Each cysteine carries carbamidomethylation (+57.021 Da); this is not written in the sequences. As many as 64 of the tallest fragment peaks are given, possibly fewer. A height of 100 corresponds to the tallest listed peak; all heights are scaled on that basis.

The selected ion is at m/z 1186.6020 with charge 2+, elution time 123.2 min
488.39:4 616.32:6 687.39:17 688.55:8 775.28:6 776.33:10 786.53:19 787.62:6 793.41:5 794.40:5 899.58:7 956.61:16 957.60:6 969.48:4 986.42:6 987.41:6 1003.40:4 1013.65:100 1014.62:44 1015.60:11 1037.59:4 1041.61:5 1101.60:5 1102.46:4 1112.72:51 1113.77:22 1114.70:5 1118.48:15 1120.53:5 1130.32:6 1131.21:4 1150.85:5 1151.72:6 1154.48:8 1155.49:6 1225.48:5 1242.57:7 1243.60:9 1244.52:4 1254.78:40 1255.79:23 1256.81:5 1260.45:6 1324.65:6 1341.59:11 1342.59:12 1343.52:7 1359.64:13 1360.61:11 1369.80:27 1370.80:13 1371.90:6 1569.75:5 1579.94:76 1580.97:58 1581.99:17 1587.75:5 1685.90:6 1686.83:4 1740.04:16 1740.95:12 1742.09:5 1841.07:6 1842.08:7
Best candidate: ICSGNTCPLDAAVGGIVAQEVLK (high)
Modifications: only the fixed ones
Bonds covered: 13 of 22
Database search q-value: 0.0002
Source protein: E1 ubiquitin-activating enzyme (Uba1, Q8T0L3)
Protein positions: 527-549
Taxon: Drosophila melanogaster
Neutral mass: 2371.189 Da
Residues the ladder does not order: C2-N5, P8-L9, A18-Q19, E20-K23
Interpreted peaks:
488.39: y4
687.39: y6
786.53: y7
899.58: y8
956.61: y9
1013.65: y10
1112.72: y11
1254.78: y13
1369.80: y14
1579.94: y16
1740.04: y17
1841.07: y18
1130.32: y22(2+)
793.41: b7
1003.40: b9
1118.48: b10
1260.45: b12
1359.64: b13
1685.90: b17
775.28: b7-H2O
776.33: b7-NH3
986.42: b9-NH3
1101.60: b10-NH3
1242.57: b12-H2O
1243.60: b12-NH3
1341.59: b13-H2O
1342.59: b13-NH3
1569.75: b16-NH3
688.55: y6+i
787.62: y7+i
957.60: y9+i
1014.62: y10+i
1102.46: b10-NH3+i
1113.77: y11+i
1244.52: b12-NH3+i
1255.79: y13+i
1343.52: b13-NH3+i
1360.61: b13+i
1370.80: y14+i
1580.97: y16+i
1686.83: b17+i
1740.95: y17+i
1842.08: y18+i

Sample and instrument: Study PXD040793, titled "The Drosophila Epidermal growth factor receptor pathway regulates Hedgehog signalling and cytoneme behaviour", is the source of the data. The sample was obtained from Drosophila melanogaster. Experimental condition: material: whole larvae; genotype: act-Gal4, Gal80ts > UAS-Ihog-RFP; treatment: RFP-Trap pull-down of Ihog-RFP; time: 18 h transgene expression; extract: RFP-Trap immunoprecipitate. Protease used: trypsin. Data were collected with CID fragmentation on LTQ Orbitrap Velos. Fragment masses are of low resolution, good to about 0.5 m/z.